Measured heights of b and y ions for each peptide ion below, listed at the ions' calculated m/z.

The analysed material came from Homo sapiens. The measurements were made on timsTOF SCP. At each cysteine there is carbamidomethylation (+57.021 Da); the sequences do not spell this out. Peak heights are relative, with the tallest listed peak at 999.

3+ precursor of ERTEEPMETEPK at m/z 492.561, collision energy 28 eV
244.166,582 y2
286.151,271 b2
371.672,293 b6(2+)
373.208,219 y3
387.199,245 b3
416.199,480 y7(2+)
474.256,374 y4
516.241,857 b4
603.298,999 y5
645.284,216 b5
734.339,237 y6
742.337,221 b6
831.392,395 y7
873.377,345 b7
1002.420,311 b8

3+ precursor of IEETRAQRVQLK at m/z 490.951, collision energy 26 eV
243.134,300 b2
372.177,220 b3
388.255,321 y3
487.324,104 y4
542.299,397 b9(2+)
550.338,211 y9(2+)
606.328,290 b10(2+)
614.860,813 y10(2+)
662.870,379 b11(2+)
679.381,999 y11(2+)
842.521,31 y7

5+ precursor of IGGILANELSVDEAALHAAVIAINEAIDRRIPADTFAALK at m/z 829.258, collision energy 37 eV
260.197,641 y2
341.218,999 b4
454.302,473 b5
525.340,599 b6
639.382,925 b7
881.509,221 b9

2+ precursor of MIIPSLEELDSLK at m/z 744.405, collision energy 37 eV
245.132,999 b2
347.229,688 y3
358.216,509 b3
462.256,669 y4
575.340,358 y5
704.383,848 y6
833.425,415 y7
1033.541,462 y9
1130.594,565 y10
1243.678,490 y11

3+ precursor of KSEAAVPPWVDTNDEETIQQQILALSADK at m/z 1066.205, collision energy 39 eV
420.209,492 y4
533.290,556 b10(2+)
533.293,921 y5
586.320,528 b6
604.330,415 y6
683.372,84 b7
717.414,640 y7
884.905,295 b16(2+)
958.557,84 y9
991.971,697 b18(2+)
1056.000,183 b19(2+)
1065.573,401 b10
1066.521,859 y19(2+)
1389.203,999 b25(2+)
1468.238,148 b27(2+)

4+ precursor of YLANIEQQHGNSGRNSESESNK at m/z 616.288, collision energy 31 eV
261.156,354 y2
277.155,999 b2
348.188,485 y3
348.192,412 b3
462.235,664 b4
554.255,597 y10(2+)
564.262,917 y5
575.319,567 b5
597.771,480 y11(2+)
654.792,635 y12(2+)
683.303,480 y13(2+)
693.305,325 y6
751.833,786 y14(2+)
815.862,364 y15(2+)
879.891,708 y16(2+)
894.380,441 y8
944.412,558 y17(2+)
993.457,485 b18(2+)
1000.954,315 y18(2+)
1057.978,504 y19(2+)
1093.495,553 y20(2+)

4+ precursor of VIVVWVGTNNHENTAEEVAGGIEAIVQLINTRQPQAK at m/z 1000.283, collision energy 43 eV
312.228,991 b3
411.297,999 b4
597.376,297 b5
696.444,500 b6
727.421,695 y6
753.466,601 b7
854.513,312 b8
911.531,640 y16(2+)
942.512,187 y8
946.961,531 b17(2+)
968.552,695 y18(2+)
968.556,624 b9
996.495,390 b18(2+)
1082.599,70 b10
1351.693,70 b26(2+)

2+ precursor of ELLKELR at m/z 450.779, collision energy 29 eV
243.134,201 b2
288.203,244 y2
356.218,451 b3
417.246,207 y3
484.313,284 b4
545.341,999 y4
658.425,778 y5
771.509,368 y6

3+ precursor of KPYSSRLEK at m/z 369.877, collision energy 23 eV
360.195,521 b6(2+)
389.218,218 b3
389.239,30 y3
441.738,369 y7(2+)
476.250,422 b4
481.259,495 b8(2+)
490.264,544 y8(2+)
632.373,419 y5
719.383,409 b6
719.405,999 y6
882.468,369 y7

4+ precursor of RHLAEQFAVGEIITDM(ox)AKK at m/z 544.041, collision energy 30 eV
275.208,582 y2
294.167,763 b2
346.245,692 y3
368.198,858 b6(2+)
407.251,818 b3
441.733,913 b7(2+)
468.265,999 y8(2+)
477.251,779 b8(2+)
478.288,920 b4
493.280,260 y4
526.785,889 b9(2+)
555.296,661 b10(2+)
561.297,787 y10(2+)
607.331,503 b5
608.307,268 y5
646.350,716 y12(2+)
676.359,346 b12(2+)
709.355,519 y6
719.884,590 y13(2+)
735.390,480 b6
822.439,629 y7
882.458,700 b7
935.523,559 y8
953.495,275 b8
1064.566,338 y9
1121.587,566 y10